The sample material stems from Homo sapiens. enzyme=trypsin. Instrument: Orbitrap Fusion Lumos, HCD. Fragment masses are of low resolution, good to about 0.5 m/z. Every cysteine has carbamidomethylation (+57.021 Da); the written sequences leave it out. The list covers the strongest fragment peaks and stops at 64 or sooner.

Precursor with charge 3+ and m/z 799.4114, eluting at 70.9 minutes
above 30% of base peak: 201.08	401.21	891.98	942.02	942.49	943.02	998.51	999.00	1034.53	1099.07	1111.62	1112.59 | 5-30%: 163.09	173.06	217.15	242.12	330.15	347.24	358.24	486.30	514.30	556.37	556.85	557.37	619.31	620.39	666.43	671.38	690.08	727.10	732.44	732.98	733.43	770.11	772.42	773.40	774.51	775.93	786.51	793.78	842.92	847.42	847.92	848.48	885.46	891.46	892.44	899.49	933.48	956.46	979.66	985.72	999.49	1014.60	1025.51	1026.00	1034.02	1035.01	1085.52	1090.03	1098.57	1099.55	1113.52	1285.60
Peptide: AEEAITSFNGHKPPGSSEPITVK
Match confidence: firm, 99%
Runners-up: n/a
Theoretical neutral mass: 2395.2020 Da | Share of listed intensity explained: 49% | Bond coverage: 11 of 22 | Protein match: ELAV-like protein 1 (ELAVL1, Q15717) | Species: Homo sapiens
Identified fragments: y3 +TVK at 347.24 | y5 +PI at 557.37 | y10 at 1014.60 | y11 +P at 1111.62 | y11^2 at 556.37 | y16^2 at 847.92 | y17^2 +S at 891.46 | y18^2 +T at 942.02 | y19^2 +I at 999.00 | y20^2 +A at 1034.53 | y20^3 at 690.08 | y21^2 +E at 1098.57 | y21^3 at 732.98 | y22^3 +E at 775.93 | b2 +AE at 201.08 | b3 +E at 330.15 | b4 +A at 401.21 | b5 +I at 514.30 | b12 at 1285.60 | y9-H2O at 899.49 | a2 at 173.06 | a5 at 486.30 | precursor-H2O^3 at 793.78 | y11 M+1 at 1112.59